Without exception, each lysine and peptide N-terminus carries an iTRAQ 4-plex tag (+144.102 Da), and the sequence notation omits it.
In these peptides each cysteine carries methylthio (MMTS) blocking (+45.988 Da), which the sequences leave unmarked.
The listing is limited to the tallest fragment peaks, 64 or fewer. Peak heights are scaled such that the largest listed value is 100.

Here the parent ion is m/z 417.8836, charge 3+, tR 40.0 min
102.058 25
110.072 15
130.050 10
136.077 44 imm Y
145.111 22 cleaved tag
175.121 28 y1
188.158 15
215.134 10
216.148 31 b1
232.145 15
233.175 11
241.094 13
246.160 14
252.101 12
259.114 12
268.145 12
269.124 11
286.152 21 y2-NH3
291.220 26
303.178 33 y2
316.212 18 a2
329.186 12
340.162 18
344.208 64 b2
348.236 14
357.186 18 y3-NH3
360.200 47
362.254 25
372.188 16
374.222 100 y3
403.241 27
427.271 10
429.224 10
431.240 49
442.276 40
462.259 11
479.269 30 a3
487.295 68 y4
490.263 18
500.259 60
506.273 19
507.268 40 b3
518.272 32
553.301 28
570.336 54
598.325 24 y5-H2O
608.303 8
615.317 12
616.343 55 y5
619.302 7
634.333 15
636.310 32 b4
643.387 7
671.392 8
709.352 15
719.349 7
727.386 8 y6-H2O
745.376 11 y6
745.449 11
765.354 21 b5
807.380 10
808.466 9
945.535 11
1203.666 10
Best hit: AQYEEIAQR (confidence 0.99)
Theoretical neutral mass: 1250.6377 Da
Share of listed intensity explained: 45%
Backbone bonds with an ion: 8 of 8
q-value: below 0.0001
Measured neutral mass: 1250.629 Da
Order not fixed by the main ion series: none

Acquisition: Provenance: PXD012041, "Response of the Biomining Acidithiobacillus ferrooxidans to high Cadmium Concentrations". The sample comes from Acidithiobacillus ferrooxidans ATCC 53993. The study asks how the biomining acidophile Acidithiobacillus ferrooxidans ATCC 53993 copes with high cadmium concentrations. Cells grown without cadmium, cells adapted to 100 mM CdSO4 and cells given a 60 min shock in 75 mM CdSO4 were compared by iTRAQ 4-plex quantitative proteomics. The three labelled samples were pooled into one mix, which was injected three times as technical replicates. Digestion of the proteins employed trypsin. Recorded on TripleTOF 5600.